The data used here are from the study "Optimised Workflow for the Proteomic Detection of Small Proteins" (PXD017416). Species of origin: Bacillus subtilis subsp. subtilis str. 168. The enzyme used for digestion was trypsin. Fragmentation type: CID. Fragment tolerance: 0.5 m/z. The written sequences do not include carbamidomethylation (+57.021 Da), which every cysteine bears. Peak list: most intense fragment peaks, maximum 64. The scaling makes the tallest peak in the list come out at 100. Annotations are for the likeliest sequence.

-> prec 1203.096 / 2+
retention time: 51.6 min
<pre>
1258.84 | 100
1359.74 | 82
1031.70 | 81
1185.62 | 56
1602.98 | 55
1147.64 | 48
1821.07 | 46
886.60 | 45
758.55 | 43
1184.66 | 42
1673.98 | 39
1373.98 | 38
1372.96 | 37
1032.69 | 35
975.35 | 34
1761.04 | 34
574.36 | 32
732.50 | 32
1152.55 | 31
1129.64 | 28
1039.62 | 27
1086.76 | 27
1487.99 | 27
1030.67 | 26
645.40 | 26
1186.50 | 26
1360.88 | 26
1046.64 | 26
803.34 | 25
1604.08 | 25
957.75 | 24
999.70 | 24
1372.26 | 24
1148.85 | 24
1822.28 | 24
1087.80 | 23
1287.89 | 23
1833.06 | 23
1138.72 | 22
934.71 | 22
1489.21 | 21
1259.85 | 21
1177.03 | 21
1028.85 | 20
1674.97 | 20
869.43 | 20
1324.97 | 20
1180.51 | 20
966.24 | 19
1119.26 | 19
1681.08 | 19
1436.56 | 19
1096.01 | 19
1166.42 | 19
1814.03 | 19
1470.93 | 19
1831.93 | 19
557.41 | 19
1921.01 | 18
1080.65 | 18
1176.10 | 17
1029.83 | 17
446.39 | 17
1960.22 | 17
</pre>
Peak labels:
446.39	y4
557.41	a5 or y5-NH3
574.36	y5
645.40	y6
732.50	b6
758.55	y7
886.60	y8
966.24	y18-H2O^2
975.35	y18^2
999.70	y9
1031.70	y19^2
1046.64	b9
1086.76	y10
1087.80	y10 13C
1129.64	b10-H2O
1147.64	b10
1258.84	y12
1259.85	y12 13C
1359.74	y13
1360.88	y13 13C
1470.93	y14-NH3
1487.99	y14
1602.98	y15
1604.08	y15 13C
1673.98	y16
1674.97	y16 13C
1761.04	b16
1814.03	b17-H2O
1821.07	y17
1831.93	b17
1833.06	b17 13C
Candidate sequences:
1. DEVIQFADQTGDSLQLAQVAEK (firm)
PTMs: none
Molecular formula: C103H165N27O39
Explained intensity: 57%
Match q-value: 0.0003
Neutral mass: 2404.177 Da
Residues whose order the peaks leave open: D1-V3, G11-D12, V19-K22